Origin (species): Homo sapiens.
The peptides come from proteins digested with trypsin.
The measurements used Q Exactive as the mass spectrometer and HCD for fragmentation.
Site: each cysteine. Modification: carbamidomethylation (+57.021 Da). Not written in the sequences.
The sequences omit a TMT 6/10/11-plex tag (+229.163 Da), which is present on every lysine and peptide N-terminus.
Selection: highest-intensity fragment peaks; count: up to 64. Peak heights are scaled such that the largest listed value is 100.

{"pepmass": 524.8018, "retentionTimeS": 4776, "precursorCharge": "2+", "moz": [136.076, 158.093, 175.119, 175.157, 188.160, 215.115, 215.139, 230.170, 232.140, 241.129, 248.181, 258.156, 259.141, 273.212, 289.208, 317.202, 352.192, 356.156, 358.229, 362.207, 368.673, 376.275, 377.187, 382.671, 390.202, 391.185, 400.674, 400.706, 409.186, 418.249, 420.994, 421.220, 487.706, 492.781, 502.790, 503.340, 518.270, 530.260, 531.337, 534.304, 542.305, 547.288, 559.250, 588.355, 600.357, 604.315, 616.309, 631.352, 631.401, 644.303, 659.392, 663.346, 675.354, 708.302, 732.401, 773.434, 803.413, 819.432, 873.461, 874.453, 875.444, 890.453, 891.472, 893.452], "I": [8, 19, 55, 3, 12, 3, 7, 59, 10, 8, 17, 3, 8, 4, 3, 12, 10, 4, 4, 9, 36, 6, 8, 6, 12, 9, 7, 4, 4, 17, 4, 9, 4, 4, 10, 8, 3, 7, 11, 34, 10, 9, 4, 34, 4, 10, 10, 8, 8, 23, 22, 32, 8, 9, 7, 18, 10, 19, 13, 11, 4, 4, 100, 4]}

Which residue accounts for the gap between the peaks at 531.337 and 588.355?
The two peaks differ by 57.018; this matches glycine (G), residue mass 57.021.

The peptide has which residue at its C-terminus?
R = arginine.

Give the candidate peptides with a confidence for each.
STLGANTR, 99%

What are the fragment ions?
158.093: y1-NH3, 175.119: y1, 230.170: intact tag, 258.156: y2-H2O, 259.141: y2-NH3, 289.208: a1, 317.202: b1, 418.249: b2, 503.340: a3, 518.270: y5, 531.337: b3, 588.355: b4, 631.352: y6, 631.401: a5, 659.392: b5, 732.401: y7, 773.434: b6